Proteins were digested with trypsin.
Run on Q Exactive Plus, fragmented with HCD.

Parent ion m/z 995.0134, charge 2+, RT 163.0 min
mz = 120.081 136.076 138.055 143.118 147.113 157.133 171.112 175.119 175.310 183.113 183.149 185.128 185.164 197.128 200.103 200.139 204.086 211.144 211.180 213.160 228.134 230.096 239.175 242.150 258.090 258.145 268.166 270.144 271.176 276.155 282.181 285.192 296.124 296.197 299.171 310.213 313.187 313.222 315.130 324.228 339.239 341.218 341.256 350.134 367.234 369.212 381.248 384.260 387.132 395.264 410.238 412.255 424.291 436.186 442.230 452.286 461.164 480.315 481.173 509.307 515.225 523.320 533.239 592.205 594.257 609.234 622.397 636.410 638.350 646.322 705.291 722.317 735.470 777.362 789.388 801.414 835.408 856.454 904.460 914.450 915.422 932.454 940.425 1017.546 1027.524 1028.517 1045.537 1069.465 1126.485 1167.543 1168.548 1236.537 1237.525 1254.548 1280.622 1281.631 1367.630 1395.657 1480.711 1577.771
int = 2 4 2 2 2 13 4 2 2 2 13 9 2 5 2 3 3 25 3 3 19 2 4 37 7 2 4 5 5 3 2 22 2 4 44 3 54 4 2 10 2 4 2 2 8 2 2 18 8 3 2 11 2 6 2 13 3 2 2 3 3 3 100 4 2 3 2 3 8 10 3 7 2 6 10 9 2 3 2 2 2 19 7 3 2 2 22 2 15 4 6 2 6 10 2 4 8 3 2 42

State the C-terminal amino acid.
It is lysine (K).

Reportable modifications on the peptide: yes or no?
Yes. Present: carbamidomethylation on C16.

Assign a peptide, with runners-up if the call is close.
AIGAVPLIQGEYMIPC(+57.02)EK
How sure: 99%

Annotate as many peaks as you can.
136.076 immonium Y; 143.118 IG-CO internal; 147.113 y1; 157.133 a2; 171.112 IG internal; 183.149 PL-CO internal; 185.128 b2; 197.128 VP internal; 211.144 PL internal; 228.134 GAV internal; 230.096 PC(+57.02)-CO internal; 242.150 b3; 258.090 PC(+57.02) internal; 258.145 y2-H2O; 268.166 AVP internal; 276.155 y2; 285.192 a4; 299.171 IQG internal; 310.213 VPL internal; 313.187 b4; 315.130 QGE internal; 324.228 PLI internal; 341.218 IGAV internal; 350.134 GEY internal; 381.248 AVPL internal; 384.260 a5; 387.132 PC(+57.02)E internal; 412.255 b5; 436.186 y3; 452.286 PLIQ internal; 481.173 GEYM internal; 509.307 b6; 515.225 y4-H2O; 533.239 y4; 622.397 b7; 638.350 PLIQGE internal; 646.322 y5; 735.470 b8; 777.362 y6; 789.388 y13²⁺; 940.425 y7; 1069.465 y8; 1126.485 y9; 1236.537 y10-H2O; 1237.525 y10-NH3; 1254.548 y10; 1367.630 y11; 1480.711 y12; 1577.771 y13

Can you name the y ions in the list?
y1, y2, y3, y4, y5, y6, y7, y8, y9, y10, y11, y12 and y13.